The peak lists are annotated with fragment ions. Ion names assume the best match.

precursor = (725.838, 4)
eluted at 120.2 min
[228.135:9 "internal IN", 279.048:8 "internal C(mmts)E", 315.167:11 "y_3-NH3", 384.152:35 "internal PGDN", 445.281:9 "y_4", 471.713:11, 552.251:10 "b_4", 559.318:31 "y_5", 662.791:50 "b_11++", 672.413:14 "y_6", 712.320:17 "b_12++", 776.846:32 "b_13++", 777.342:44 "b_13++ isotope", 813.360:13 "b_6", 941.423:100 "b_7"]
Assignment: EREHNFQPGDNVEVC(mmts)EGELINLQGK
Match confidence: 0.90
Chemical formula: C121H190N36O43S2
Calculated mass: 2899.3229 Da
Matched intensity: 97%
Protein: Transcription elongation factor SPT5 (SUPT5H, O00267)
Protein positions: 415-439
Precursor neutral mass: 2899.323 Da
Order taken from the database: E1-H4, N5-F6, P8-N11, V14-L19, L22-K25

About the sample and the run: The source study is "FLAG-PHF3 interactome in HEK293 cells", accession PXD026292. The sample was taken from Homo sapiens. The sample: strain: HEK293T; material: cells (anti-FLAG immunoprecipitate); time: 48 h after transfection; extract: glycine eluate, trypsin digest. Proteins were digested with trypsin. Instrument used: Q Exactive. Fragmentation used: HCD.